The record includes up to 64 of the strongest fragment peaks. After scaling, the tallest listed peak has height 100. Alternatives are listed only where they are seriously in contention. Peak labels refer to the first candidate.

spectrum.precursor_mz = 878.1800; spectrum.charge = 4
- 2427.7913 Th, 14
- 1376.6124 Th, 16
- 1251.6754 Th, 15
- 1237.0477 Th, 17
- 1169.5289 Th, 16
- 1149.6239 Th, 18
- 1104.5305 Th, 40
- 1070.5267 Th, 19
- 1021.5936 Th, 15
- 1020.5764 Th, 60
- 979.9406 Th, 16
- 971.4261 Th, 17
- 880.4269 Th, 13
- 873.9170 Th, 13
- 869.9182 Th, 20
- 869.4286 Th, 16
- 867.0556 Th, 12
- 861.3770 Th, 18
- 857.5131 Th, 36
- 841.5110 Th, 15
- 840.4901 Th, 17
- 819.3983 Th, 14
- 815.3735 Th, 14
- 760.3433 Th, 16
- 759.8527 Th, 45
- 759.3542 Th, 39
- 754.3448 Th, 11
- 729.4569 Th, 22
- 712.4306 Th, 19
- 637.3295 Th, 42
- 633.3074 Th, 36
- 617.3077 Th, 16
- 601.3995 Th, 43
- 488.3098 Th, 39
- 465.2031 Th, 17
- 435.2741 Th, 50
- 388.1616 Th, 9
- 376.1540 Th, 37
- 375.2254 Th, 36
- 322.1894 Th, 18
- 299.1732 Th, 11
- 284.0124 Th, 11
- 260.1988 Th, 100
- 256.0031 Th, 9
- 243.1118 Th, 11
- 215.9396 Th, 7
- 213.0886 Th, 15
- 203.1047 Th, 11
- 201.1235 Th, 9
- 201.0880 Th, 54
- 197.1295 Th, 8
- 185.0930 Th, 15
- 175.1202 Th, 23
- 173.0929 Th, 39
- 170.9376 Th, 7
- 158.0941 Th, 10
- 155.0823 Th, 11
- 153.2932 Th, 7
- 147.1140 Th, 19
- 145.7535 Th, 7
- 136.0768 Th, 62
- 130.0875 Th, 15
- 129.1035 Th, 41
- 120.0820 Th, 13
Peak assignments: 147.1140 (y(1)) | 260.1988 (y(2)) | 375.2254 (y(3)) | 488.3098 (y(4)) | 601.3995 (y(5)) | 729.4569 (y(6)) | 201.1235 (b(2)) | 129.1035 (y(1)-H2O) | 130.0875 (y(1)-NH3) | 712.4306 (y(6)-NH3) | 1237.0477 (b(21)-NH3(2+)) | 136.0768 (Y immonium)
Best match: ISALEEEIC[Carbamidomethyl]QIWGETKC[Carbamidomethyl]QNAEYKQLLDIK
Probability correct: 90%
Calculated monoisotopic mass: 3508.7218 Da
Precursor error: -8.8 ppm
Matched intensity: 29%
Species: Homo sapiens

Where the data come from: The sample was taken from Homo sapiens. Peptide fragmentation: HCD.